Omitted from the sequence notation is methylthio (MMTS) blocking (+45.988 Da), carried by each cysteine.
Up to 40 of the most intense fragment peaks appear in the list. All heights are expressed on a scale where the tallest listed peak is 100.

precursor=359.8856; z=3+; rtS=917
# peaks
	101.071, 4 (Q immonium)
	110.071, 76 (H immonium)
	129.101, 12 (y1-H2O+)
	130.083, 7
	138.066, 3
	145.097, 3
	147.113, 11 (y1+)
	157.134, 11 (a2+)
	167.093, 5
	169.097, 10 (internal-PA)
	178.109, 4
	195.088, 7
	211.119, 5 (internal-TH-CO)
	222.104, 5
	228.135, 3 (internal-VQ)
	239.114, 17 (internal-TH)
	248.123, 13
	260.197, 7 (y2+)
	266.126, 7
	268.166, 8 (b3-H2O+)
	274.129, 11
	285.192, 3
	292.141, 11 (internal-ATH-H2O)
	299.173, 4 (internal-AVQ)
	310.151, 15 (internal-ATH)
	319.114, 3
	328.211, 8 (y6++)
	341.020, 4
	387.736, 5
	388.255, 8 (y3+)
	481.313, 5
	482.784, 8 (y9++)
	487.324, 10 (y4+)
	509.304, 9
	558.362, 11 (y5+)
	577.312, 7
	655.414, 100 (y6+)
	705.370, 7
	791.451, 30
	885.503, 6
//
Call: LATHPAVQLK (very strong)
Formula: C49H84N14O13
Calculated monoisotopic mass: 1076.6342 Da
Mass error: +0.7 ppm
Matched intensity: 70%
Cleavages seen: 7 of 9
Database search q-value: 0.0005
Precursor neutral mass: 1076.635 Da
Termini: one end was not made by the enzyme
Order not shown by the fragments: A2-H4

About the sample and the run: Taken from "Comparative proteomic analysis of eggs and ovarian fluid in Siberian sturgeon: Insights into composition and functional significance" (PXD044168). The sample was sourced from Acipenser baerii. Protease for the digest: trypsin. Instrument for these spectra: Orbitrap Exploris 480.